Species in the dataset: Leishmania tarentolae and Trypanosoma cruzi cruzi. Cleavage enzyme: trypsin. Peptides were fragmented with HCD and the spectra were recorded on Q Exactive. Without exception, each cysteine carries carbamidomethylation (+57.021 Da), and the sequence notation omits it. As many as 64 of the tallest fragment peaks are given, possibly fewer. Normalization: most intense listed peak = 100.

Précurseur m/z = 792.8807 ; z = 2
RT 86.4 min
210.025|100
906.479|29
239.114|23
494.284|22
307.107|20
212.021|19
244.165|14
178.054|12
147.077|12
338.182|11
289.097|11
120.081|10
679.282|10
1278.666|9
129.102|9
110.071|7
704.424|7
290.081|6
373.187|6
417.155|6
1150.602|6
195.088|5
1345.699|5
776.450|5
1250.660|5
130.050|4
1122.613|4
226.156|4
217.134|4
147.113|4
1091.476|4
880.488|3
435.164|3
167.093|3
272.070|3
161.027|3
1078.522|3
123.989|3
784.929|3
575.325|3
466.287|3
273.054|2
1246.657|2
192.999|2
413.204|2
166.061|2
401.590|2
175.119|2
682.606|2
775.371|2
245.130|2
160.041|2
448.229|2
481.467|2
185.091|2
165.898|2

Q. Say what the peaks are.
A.
| m/z | ion |
|---|---|
| 110.071 | imm H |
| 120.081 | imm F |
| 130.050 | y1-NH3 |
| 147.077 | y1 |
| 289.097 | y2-H2O |
| 290.081 | y2-NH3 |
| 307.107 | y2 |
| 373.187 | PFQ internal |
| 413.204 | PISD internal |
| 417.155 | y3-H2O |
| 435.164 | y3 |
| 466.287 | a4 |
| 494.284 | b4 |
| 679.282 | y5 |
| 704.424 | b6 |
| 906.479 | b8 |
| 1091.476 | y9 |
| 1122.613 | a10 |
| 1150.602 | b10 |
| 1250.660 | a11 |
| 1278.666 | b11 |

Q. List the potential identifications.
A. SRLHPISDPFQCQ
ID confidence: firm
Lower-ranked matches: nothing close

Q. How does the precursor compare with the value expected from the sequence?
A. A theoretical m/z of 792.8830 puts the error at -2.9 ppm.

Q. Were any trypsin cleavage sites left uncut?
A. 1 altogether: after R2.